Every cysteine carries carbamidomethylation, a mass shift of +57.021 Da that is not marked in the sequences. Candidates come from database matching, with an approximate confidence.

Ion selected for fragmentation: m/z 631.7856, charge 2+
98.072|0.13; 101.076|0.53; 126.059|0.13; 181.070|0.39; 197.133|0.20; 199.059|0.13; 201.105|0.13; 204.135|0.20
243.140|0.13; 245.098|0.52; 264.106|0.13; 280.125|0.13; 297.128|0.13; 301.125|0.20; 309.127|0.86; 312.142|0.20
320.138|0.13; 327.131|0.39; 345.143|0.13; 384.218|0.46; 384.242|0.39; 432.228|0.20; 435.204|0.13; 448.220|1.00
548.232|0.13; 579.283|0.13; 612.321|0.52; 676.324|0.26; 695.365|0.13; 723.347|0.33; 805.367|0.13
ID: ESQLEPMPM(ox)GK, 55%; else ESQLEPM(ox)PMGK, 45%
Observed mass: 1261.557 Da
Peak identities for the leading candidate: {"204.135": "y2", "448.220": "y4", "676.324": "y6", "805.367": "y7", "345.143": "b3", "612.321": "y6-CH4SO", "327.131": "b3-H2O"}

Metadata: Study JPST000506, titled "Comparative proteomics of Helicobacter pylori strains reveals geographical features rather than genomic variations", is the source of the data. The proteins underwent trypsin digestion.